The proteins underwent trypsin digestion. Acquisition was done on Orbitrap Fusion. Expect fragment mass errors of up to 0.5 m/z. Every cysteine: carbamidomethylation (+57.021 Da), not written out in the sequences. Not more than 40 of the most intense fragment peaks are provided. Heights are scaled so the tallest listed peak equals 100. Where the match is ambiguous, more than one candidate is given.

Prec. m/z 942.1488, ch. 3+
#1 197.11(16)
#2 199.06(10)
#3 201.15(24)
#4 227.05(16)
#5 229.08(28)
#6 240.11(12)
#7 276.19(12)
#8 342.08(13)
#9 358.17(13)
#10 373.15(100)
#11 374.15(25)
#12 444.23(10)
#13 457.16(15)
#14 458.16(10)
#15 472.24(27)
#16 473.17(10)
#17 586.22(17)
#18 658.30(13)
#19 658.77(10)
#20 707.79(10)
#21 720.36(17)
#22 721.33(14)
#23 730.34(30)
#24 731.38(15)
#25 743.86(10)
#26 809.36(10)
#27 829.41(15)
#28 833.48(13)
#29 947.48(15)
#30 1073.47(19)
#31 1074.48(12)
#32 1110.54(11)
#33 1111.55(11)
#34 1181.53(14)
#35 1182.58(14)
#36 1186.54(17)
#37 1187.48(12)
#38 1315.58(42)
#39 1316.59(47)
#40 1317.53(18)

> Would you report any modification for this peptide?
No, none to report.

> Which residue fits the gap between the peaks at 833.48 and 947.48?
Difference 114.00, in line with asparagine (N) (residue mass 114.04).

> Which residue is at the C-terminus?
K, lysine.

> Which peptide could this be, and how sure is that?
DILDEPFKDLEVASAAYNLTFVPEK, probability 0.99

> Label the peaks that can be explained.
m/z 201.15: a2
m/z 229.08: b2
m/z 276.19: y2
m/z 342.08: b3
m/z 373.15: y3
m/z 374.15: y3+i
m/z 457.16: b4
m/z 472.24: y4
m/z 473.17: y4+i
m/z 586.22: b5
m/z 658.30: b11^2
m/z 707.79: b12^2
m/z 720.36: y6
m/z 743.86: b13^2
m/z 833.48: y7
m/z 947.48: y8
m/z 1073.47: b9
m/z 1074.48: b9+i
m/z 1110.54: y9
m/z 1181.53: y10
m/z 1186.54: b10
m/z 1187.48: b10+i
m/z 1315.58: b11